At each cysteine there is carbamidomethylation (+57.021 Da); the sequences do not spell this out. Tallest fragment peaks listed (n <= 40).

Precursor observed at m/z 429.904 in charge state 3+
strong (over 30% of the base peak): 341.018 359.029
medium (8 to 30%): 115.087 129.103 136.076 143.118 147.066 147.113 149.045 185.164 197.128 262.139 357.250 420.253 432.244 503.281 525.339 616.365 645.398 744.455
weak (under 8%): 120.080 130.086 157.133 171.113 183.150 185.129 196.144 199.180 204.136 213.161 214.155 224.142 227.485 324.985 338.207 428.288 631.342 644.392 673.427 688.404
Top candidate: AAAEN(-17.03)DFVVLKK
Probability: 30%
Neutral mass: 1286.690 Da
Peak annotations: 115.087 a2, 120.080 imm F, 129.103 y1-H2O, 130.086 y1-NH3, 147.113 y1

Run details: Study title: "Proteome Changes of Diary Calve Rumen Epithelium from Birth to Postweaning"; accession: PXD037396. Taxonomy: Bos taurus. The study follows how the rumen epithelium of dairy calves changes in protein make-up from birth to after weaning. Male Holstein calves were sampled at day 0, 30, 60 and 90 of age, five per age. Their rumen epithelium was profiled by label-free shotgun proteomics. Sample conditions: strain: Holstein; material: rumen epithelium. Proteins were proteolysed with trypsin. Instrument: Q Exactive HF, HCD.